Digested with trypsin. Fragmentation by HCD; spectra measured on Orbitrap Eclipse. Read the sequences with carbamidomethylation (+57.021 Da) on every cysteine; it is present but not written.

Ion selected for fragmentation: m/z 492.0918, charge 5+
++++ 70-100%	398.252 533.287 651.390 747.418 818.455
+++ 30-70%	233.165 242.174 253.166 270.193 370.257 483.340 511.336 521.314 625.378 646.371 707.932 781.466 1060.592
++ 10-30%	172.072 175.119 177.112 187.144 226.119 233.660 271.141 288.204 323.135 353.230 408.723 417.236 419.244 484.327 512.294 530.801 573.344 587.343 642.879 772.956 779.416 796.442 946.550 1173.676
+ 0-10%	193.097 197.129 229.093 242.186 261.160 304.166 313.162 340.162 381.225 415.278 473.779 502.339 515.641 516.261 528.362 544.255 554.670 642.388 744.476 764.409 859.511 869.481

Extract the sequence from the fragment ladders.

Precursor m/z = 492.0918, charge = 5+, neutral mass = 2455.423 Da.

y ladder (C-terminus first), start = water + proton (19.018):
y1 175.119: +156.101 = R
y2 288.204: +113.085 = L/I
y3 419.244: +131.040 = M
y4 533.287: +114.043 = N
y5 646.371: +113.084 = L/I
y6 747.418: +101.047 = T
y7 818.455: +71.037 = A
y8 946.550: +128.095 = K
y9 1060.592: +114.042 = N
y10 1173.676: +113.084 = L/I
From the final y ion to the full peptide (MH+): 1282.75 = a gap, not read here

The b ladder begins at 1.007 (a proton) and is read from the N-terminus:
b2 270.193: +269.186 = a gap (could be L/I + R, in either order)
b3 398.252: +128.059 = Q
b4 511.336: +113.084 = L/I
b5 625.378: +114.042 = N
b7 796.442: +171.064 = a gap (could be G + N, in either order)

Across the two ladders, b 796.442 to the complement of y 1173.676: 487.32 = a gap, not read here

Result: (269.186 Da)QLN(171.064 Da)(487.32 Da)LNKATLNMLR, incomplete where a mass is shown. L = Leu or Ile.

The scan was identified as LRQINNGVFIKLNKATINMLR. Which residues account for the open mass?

LR weighs 269.185, for the gap of 269.186.
NG weighs 171.064, for the gap of 171.064.
VFIK weighs 487.316, for the gap of 487.32.
Its calculated mass is 2455.421 Da, and the precursor gives 2455.423.

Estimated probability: 99%
Fragment annotation: 175.119 = y1 | 288.204 = y2 | 419.244 = y3 | 533.287 = y4 | 646.371 = y5 | 747.418 = y6 | 818.455 = y7 | 946.550 = y8 | 473.779 = y8++ | 1060.592 = y9 | 530.801 = y9++ | 1173.676 = y10 | 587.343 = y10++ | 651.390 = y11++ | 707.932 = y12++ | 781.466 = y13++ | 521.314 = y13+++ | 859.511 = y15++ | 573.344 = y15+++ | 270.193 = b2 | 398.252 = b3 | 511.336 = b4 | 625.378 = b5 | 796.442 = b7 | 642.388 = b11++ | 516.261 = y4-NH3 | 642.879 = y11-NH3++ | 772.956 = y13-NH3++ | 253.166 = b2-NH3 | 381.225 = b3-NH3 | 779.416 = b7-NH3 | 370.257 = a3 | 483.340 = a4 | 172.072 = int. NG | 229.093 = int. NN | 233.165 = int. FI-CO | 242.186 = int. IK | 261.160 = int. FI | 271.141 = int. NGV | 304.166 = int. GVF | 484.327 = int. KLNK | 502.339 = int. FIKL | 512.294 = int. RQIN